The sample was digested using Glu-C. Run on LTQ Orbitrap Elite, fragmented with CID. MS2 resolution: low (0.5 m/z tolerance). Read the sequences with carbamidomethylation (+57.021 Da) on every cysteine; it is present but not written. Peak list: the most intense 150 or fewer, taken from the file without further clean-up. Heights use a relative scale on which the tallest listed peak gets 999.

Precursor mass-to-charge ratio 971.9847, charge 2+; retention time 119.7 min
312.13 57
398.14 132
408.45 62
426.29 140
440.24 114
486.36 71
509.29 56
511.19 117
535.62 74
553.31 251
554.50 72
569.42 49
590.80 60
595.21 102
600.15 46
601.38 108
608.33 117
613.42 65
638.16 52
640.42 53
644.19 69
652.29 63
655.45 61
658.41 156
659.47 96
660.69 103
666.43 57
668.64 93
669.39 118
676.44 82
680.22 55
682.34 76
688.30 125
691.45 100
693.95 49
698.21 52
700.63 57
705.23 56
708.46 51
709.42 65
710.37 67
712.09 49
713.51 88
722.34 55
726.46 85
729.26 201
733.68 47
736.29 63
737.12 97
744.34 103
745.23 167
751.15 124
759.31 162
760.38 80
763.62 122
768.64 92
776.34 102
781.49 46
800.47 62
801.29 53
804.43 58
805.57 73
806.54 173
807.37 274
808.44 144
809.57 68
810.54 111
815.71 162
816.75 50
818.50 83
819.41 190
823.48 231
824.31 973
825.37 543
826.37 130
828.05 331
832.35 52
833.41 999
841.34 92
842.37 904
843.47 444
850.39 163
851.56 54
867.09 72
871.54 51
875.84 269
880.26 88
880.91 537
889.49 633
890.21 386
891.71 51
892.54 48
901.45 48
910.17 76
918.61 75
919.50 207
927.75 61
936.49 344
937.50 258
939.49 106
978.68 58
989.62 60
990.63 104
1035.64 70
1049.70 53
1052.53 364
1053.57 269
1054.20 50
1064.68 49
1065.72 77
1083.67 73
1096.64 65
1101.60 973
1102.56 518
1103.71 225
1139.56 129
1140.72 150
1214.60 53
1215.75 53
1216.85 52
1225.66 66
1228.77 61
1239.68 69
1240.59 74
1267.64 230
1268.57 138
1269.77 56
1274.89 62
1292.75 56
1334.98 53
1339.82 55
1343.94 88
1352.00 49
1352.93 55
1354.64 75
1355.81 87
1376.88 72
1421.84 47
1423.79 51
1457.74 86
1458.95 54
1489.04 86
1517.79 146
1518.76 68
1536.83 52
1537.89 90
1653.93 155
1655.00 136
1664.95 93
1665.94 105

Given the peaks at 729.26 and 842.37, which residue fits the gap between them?
The gap is 113.11, which matches leucine or isoleucine (L/I), residue mass 113.08.

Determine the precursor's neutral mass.
It is 1941.955 Da, since (m/z − 1.00728) × 2 gives that value.

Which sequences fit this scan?
CEPVDKLPLSQSYFIF
Posterior probability: 0.99

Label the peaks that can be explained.
426.29 y(3); 676.44 y(5); 729.26 b(6); 759.31 b(13)^2; 804.43 y(6); 824.31 b(7)-18; 825.37 b(7)-18 M+1; 842.37 b(7); 843.47 b(7) M+1; 889.49 b(15)^2; 939.49 b(8); 1052.53 b(9); 1053.57 b(9) M+1; 1101.60 y(9); 1102.56 y(9) M+1; 1139.56 b(10); 1214.60 y(10); 1267.64 b(11); 1268.57 b(11) M+1; 1354.64 b(12); 1457.74 y(12); 1517.79 b(13); 1518.76 b(13) M+1; 1653.93 y(14); 1655.00 y(14) M+1

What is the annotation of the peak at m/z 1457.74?
m/z 1457.74 is assigned as y(12), that is, the last 12 residues (DKLPLSQSYFIF), charge 1+.